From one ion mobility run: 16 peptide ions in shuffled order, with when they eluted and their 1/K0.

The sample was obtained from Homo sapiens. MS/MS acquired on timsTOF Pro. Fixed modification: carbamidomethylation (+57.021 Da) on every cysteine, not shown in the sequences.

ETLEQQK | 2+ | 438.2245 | 1.1 min | 0.776
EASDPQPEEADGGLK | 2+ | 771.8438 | 30.4 min | 1.017
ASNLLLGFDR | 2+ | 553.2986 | 63.3 min | 0.876
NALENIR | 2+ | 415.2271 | 28.1 min | 0.784
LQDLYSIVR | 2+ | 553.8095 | 58.9 min | 0.892
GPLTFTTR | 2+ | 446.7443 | 39.0 min | 0.811
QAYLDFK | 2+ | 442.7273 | 43.4 min | 0.807
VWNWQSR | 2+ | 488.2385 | 40.3 min | 0.826
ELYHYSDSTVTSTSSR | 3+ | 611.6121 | 34.8 min | 0.840
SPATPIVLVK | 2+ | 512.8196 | 49.8 min | 0.837
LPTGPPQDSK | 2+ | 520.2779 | 21.7 min | 0.847
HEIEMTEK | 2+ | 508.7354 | 14.8 min | 0.847
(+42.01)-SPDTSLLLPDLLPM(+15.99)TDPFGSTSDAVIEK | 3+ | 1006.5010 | 90.9 min | 1.064
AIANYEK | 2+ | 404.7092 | 16.2 min | 0.765
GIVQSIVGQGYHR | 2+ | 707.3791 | 47.7 min | 1.047
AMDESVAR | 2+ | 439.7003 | 18.6 min | 0.779